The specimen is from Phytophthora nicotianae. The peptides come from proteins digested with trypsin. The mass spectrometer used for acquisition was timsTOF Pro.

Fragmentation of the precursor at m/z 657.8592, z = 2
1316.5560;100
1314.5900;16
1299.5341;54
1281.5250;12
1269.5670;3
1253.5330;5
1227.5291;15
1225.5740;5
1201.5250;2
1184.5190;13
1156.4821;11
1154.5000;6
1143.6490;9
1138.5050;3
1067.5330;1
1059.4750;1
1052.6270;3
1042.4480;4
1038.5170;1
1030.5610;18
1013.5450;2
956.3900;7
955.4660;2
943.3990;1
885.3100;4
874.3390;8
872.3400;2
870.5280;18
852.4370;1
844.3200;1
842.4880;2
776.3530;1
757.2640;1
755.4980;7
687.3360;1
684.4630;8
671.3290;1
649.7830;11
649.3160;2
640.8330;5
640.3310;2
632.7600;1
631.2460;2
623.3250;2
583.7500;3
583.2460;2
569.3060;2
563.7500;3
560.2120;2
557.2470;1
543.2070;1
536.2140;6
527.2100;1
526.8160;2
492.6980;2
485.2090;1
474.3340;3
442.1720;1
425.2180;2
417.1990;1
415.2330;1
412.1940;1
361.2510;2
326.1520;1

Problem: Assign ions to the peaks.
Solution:
ion	m/z
y3 +LTK	361.2510
y4 +I	474.3340
y6 +PI	684.4630
y7 +A	755.4980
y8 +D	870.5280
y9 +C[Carbamidomethyl]	1030.5610
y10 +L	1143.6490
b5	560.2120
b6 +A	631.2460
y9-17	1013.5450

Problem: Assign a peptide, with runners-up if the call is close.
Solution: GNLC[Carbamidomethyl]DAPIILTK
Match confidence: 0.99

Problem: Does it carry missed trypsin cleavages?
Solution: No site was missed.

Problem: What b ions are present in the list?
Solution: b5 and b6.

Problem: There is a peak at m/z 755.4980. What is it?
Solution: m/z 755.4980 represents y7, namely the last 7 residues (APIILTK), charge 1+.